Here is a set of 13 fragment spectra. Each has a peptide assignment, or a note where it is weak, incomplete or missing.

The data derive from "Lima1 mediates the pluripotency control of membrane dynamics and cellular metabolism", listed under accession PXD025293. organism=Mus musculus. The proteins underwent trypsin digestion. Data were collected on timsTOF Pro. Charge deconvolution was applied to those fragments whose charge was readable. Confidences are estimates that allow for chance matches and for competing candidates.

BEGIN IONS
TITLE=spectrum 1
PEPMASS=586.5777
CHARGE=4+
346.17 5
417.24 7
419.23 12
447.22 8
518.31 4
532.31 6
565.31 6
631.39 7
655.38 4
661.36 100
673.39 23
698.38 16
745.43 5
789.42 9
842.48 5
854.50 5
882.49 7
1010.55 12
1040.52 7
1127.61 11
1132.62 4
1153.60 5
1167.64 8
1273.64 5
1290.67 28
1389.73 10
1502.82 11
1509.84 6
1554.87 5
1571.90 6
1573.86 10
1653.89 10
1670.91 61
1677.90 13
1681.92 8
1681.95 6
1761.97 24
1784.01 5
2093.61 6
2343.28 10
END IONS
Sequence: T[Dehydrated]LSYLLPAIVHINHQPFLER
ID confidence: 0.50
Close rivals: TLS[Dehydrated]YLLPAIVHINHQPFLER (0.35)
Fragment annotation (best match): 417.24 [y3]; 419.23 [a4]; 447.22 [b4]; 518.31 [internal PAIVH]; 631.39 [internal PAIVHI]; 655.38 [b6-18]; 661.36 [y5]; 673.39 [b6]; 789.42 [y6]; 1040.52 [y8]; 1153.60 [y9]; 1273.64 [y10-17]; 1290.67 [y10]; 1389.73 [y11]; 1502.82 [y12]; 1554.87 [b14]; 1573.86 [y13]; 1653.89 [y14-17]; 1670.91 [y14]; 1761.97 [b16-18]; 1784.01 [y15]; 2343.28 [precursor]

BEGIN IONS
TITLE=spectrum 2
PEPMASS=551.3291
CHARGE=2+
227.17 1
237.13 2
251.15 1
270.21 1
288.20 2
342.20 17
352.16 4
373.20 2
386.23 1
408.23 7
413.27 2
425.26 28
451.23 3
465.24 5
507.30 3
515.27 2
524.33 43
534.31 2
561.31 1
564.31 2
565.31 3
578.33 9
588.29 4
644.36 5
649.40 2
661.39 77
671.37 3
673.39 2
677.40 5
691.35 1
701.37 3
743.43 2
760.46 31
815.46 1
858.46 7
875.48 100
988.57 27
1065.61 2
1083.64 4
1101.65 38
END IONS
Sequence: LIDVHVHLR
ID confidence: 0.99
Monoisotopic mass: 1100.6455 Da; Bonds covered: 7 of 8; Source protein: Multifunctional protein CAD (Cad, B2RQC6); Location: 1467-1475; Species: Mus musculus
Fragment annotation: 227.17 [b2]; 237.13 [internal VH]; 251.15 [internal HL]; 288.20 [y2]; 342.20 [b3]; 352.16 [internal DVH]; 408.23 [y3-17]; 425.26 [y3]; 451.23 [internal DVHV]; 465.24 [internal IDVH]; 507.30 [y4-17]; 524.33 [y4]; 578.33 [b5]; 644.36 [y5-17]; 649.40 [a6]; 661.39 [y5]; 677.40 [b6]; 743.43 [y6-17]; 760.46 [y6]; 858.46 [y7-17]; 875.48 [y7]; 988.57 [y8]; 1101.65 [precursor]

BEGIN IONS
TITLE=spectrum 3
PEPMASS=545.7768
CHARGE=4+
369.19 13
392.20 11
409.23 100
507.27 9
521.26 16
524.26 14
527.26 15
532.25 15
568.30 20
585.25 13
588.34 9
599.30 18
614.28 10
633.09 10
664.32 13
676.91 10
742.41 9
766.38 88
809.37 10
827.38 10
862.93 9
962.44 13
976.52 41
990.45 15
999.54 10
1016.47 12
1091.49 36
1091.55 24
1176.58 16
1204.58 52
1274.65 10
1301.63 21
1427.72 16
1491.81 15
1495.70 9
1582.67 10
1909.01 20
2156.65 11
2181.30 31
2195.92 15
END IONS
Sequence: LTELFHHYYPIEIDPHR
ID confidence: 0.90
Monoisotopic mass: 2179.0851 Da; Bonds covered: 6 of 16; Source protein: 7-methylguanosine phosphate-specific 5'-nucleotidase (Nt5c3b, Q3UFY7); Location: 77-93; Species: Mus musculus
Fragment annotation: 392.20 [y3-17]; 409.23 [y3]; 521.26 [b8(2+)]; 524.26 [y4]; 527.26 [internal ELFH]; 568.30 [internal PIEID]; 766.38 [y6]; 976.52 [y8]; 1176.58 [a9]; 1204.58 [b9]; 1301.63 [b10]

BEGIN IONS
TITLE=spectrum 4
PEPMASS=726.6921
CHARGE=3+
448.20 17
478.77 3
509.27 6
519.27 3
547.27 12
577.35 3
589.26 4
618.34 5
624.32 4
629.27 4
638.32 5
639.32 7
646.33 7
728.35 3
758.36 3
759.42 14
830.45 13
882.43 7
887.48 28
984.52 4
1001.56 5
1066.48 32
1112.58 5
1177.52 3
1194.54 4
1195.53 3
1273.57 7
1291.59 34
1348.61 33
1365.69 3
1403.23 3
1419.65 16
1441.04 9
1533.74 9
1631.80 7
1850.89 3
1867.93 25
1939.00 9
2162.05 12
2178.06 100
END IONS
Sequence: YFHVVIAGPQDS[Dehydrated]PFEGGTFK
ID confidence: 0.55
Close rivals: YFHVVIAGPQD[Dehydrated]SPFEGGTFK (0.35)
Source protein: Ubiquitin-conjugating enzyme E2 N (Ube2n, P61089); Location: 34-53; Species: Mus musculus
Fragment annotation (best match): 448.20 [b3]; 509.27 [y5]; 519.27 [a4]; 547.27 [b4]; 589.26 [y11-17(2+)]; 618.34 [a5]; 638.32 [y6]; 646.33 [b5]; 758.36 [y15-17(2+)]; 759.42 [b6]; 830.45 [b7]; 882.43 [y8]; 887.48 [b8]; 984.52 [b9]; 1066.48 [y10]; 1112.58 [b10]; 1177.52 [y11-17]; 1194.54 [y11]; 1273.57 [y12-18]; 1291.59 [y12]; 1348.61 [y13]; 1419.65 [y14]; 1631.80 [y16]; 1850.89 [y18-17]; 1867.93 [y18]; 2178.06 [precursor]

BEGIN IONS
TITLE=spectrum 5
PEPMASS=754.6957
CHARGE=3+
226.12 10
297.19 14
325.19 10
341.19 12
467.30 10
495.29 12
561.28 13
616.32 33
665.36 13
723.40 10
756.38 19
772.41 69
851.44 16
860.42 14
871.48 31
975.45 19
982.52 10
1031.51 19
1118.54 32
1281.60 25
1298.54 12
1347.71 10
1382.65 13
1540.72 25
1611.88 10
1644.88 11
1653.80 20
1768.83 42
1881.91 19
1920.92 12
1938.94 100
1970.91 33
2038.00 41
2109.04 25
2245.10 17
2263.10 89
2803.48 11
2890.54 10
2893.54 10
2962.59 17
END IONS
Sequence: KYPYLWLC[Carbamidomethyl]YN[Deamidated]GEIYNHK
ID confidence: 0.90
Monoisotopic mass: 2261.0616 Da; Bonds covered: 7 of 16; Source protein: Asparagine synthetase [glutamine-hydrolyzing] (Asns, Q61024); Location: 66-82; Species: Mus musculus
Fragment annotation: 561.28 [y4]; 665.36 [b5]; 851.44 [b6]; 860.42 [y7]; 975.45 [y8]; 1298.54 [y10]; 1970.91 [y15]

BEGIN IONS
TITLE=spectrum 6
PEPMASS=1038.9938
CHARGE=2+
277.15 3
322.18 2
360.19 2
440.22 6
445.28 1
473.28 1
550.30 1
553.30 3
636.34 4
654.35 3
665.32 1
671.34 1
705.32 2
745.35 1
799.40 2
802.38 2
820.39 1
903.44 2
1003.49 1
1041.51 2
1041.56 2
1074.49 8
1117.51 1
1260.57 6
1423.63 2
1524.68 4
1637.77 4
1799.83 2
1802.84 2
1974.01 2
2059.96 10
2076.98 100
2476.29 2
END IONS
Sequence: YLYLTYWGNTHDLDFR
ID confidence: 0.99
Monoisotopic mass: 2075.9741 Da; Bonds covered: 10 of 15; Source protein: Multifunctional protein CAD (Cad, B2RQC6); Location: 916-931; Species: Mus musculus
Fragment annotation: 277.15 [b2]; 322.18 [y2]; 440.22 [b3]; 550.30 [y4]; 553.30 [b4]; 636.34 [b5-18]; 654.35 [b5]; 665.32 [y5]; 799.40 [b6-18]; 802.38 [y6]; 1003.49 [b7]; 1074.49 [y9]; 1260.57 [y10]; 1423.63 [y11]; 1524.68 [y12]; 1637.77 [y13]; 2076.98 [precursor]

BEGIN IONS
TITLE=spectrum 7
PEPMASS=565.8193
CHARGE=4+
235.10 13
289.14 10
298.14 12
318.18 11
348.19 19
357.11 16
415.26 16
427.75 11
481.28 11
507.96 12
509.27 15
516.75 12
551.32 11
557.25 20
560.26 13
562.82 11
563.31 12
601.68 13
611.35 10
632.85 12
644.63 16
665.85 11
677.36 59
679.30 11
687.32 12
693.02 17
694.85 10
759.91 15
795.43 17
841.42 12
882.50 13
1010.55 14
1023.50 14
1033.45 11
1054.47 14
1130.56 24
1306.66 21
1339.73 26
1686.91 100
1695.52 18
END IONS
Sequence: LAYLLPAIVHINHQPYLER
ID confidence: 0.90
Monoisotopic mass: 2259.2528 Da; Bonds covered: 6 of 18; Source protein: Probable ATP-dependent RNA helicase DDX17 (Ddx17, Q501J6); Location: 144-162; Species: Mus musculus
Fragment annotation: 348.19 [b3]; 677.36 [y5]; 694.85 [y11-17(2+)]; 759.91 [y12(2+)]; 795.43 [y13(2+)]; 1306.66 [y10]; 1686.91 [y14]

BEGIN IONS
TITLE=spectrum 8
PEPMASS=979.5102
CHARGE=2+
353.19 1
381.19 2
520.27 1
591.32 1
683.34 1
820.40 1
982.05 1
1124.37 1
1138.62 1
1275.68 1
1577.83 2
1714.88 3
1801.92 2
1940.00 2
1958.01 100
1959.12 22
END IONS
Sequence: GVSHPLSISIFHYGTSQK
ID confidence: 0.90
Monoisotopic mass: 1957.0058 Da; Bonds covered: 7 of 17; Source protein: S-adenosylmethionine synthase isoform type-2 (Mat2a, Q3THS6); Location: 323-340; Species: Mus musculus
Fragment annotation: 353.19 [a4]; 381.19 [b4]; 520.27 [y5]; 591.32 [b6]; 683.34 [y6]; 820.40 [y7]; 1138.62 [b11]; 1275.68 [b12]; 1577.83 [y14]; 1714.88 [y15]; 1801.92 [y16]; 1958.01 [precursor]

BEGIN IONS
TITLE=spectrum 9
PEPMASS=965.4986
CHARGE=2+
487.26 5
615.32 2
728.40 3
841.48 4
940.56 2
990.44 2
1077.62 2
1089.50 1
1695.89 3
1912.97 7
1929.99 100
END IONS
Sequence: SFGFGGSNVHVILQPNTR
ID confidence: 0.90
Monoisotopic mass: 1928.9857 Da; Bonds covered: 7 of 17; Source protein: Fatty acid synthase (Fasn, P19096); Location: 392-409; Species: Mus musculus
Fragment annotation: 487.26 [y4]; 615.32 [y5]; 728.40 [y6]; 841.48 [y7]; 940.56 [y8]; 990.44 [b10]; 1077.62 [y9]; 1089.50 [b11]; 1695.89 [y16]; 1929.99 [precursor]

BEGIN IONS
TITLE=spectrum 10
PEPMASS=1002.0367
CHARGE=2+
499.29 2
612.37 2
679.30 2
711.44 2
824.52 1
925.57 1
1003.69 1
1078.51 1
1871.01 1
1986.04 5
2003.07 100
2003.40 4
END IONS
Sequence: KGDVVIVLTGWRPGSGFTN
ID confidence: 0.90
Monoisotopic mass: 2002.0636 Da; Bonds covered: 7 of 18; Source protein: Pyruvate kinase PKM (Pkm, P52480); Location: 505-523; Species: Mus musculus
Fragment annotation: 499.29 [b5]; 612.37 [b6]; 679.30 [y7]; 711.44 [b7]; 824.52 [b8]; 925.57 [b9]; 1078.51 [y10]; 1871.01 [b18]; 2003.07 [precursor]

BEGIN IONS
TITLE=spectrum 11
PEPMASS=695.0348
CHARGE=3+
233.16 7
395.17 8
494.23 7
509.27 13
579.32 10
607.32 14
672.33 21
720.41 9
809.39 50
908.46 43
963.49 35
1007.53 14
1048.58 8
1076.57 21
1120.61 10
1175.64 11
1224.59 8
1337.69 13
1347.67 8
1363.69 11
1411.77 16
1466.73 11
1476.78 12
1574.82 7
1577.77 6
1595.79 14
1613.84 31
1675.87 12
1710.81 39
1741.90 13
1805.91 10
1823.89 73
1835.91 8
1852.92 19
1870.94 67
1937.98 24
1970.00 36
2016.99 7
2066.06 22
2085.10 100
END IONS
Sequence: LVEQHIQDIVVHYTFNK
ID confidence: 0.99
Monoisotopic mass: 2082.0898 Da; Bonds covered: 13 of 16; Source protein: Dolichyl-diphosphooligosaccharide--protein glycosyltransferase subunit 1 (Rpn1, Q91YQ5); Location: 417-433; Species: Mus musculus
Fragment annotation: 395.17 [internal EQH]; 494.23 [internal VEQH]; 509.27 [y4]; 579.32 [a5]; 607.32 [b5]; 672.33 [y5]; 720.41 [b6]; 809.39 [y6]; 908.46 [y7]; 963.49 [b8]; 1007.53 [y8]; 1048.58 [a9]; 1076.57 [b9]; 1120.61 [y9]; 1175.64 [b10]; 1363.69 [y11]; 1411.77 [b12]; 1476.78 [y12]; 1574.82 [b13]; 1613.84 [y13]; 1675.87 [b14]; 1741.90 [y14]; 1805.91 [b15-17]; 1852.92 [y15-18]; 1870.94 [y15]; 1970.00 [y16]

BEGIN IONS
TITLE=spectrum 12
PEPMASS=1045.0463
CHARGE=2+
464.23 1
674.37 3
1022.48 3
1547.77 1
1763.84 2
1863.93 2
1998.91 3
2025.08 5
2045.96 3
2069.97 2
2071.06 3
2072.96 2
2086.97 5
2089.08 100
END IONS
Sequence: IIVSEGAIDM[Oxidation]QNKPITSEK
ID confidence: 0.60
Fragment annotation: 464.23 [y4]; 674.37 [y6]; 1547.77 [y14]; 1763.84 [y16]; 2089.08 [precursor]

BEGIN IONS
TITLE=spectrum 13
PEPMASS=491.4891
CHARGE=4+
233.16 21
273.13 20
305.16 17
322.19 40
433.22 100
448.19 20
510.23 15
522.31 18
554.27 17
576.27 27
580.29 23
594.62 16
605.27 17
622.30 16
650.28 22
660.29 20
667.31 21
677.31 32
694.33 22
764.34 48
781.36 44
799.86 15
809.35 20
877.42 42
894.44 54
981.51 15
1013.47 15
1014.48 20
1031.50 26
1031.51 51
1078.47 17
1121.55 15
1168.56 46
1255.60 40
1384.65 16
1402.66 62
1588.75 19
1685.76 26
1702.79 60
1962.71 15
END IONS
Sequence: FINWFSHHLSNFQ[Ammonia-loss]FR
ID confidence: 0.70
Fragment annotation: 233.16 [a2]; 305.16 [y2-17]; 322.19 [y2]; 433.22 [y3]; 576.27 [y9-17(2+)]; 580.29 [y4]; 677.31 [y5-17]; 694.33 [y5]; 764.34 [y6-17]; 781.36 [y6]; 877.42 [y7-17]; 894.44 [y7]; 1014.48 [y8-17]; 1031.51 [y8]; 1168.56 [y9]; 1255.60 [y10]; 1384.65 [y11-18]; 1402.66 [y11]; 1588.75 [y12]; 1685.76 [y13-17]; 1702.79 [y13]